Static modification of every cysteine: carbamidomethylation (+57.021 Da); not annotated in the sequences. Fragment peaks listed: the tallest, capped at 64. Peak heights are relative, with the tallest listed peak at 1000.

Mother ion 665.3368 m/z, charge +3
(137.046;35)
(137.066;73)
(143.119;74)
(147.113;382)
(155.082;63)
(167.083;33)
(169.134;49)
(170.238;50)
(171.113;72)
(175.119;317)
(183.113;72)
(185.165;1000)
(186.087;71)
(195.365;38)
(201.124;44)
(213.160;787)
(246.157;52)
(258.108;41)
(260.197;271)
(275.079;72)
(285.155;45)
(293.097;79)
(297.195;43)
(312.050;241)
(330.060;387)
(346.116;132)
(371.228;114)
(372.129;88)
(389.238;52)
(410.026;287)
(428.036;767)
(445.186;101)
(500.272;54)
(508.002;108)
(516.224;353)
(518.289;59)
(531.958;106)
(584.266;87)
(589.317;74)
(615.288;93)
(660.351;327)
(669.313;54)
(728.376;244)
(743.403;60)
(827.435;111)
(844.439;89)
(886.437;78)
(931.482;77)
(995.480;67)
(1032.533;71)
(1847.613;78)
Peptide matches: {"VIVACGGAVATSTM(+15.99)AAEEIK": "firm"}
Monoisotopic mass: 1992.9860 Da; Matched intensity: 50%; Cleavages seen: 10 of 19; Order not shown by the fragments: V1-I2, V3-A8, A10-T11, S12-M14
Annotation: 185.165 [a2] | 213.160 [b2] | 147.113 [y1] | 660.351 [y6] | 260.197 [y2] | 728.376 [b8] | 346.116 [int ACGG] | 371.228 [y3-H2O] | 827.435 [b9] | 844.439 [y8-CH4SO] | 143.119 [int VA-CO] | 589.317 [y5] | 171.113 [int VA] | 275.079 [int CGG] | 186.087 [int GGA] | 995.480 [y9] | 518.289 [y4] | 500.272 [y4-H2O] | 389.238 [y3] | 285.155 [int GGAV]

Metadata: Peptides were produced with trypsin as the protease.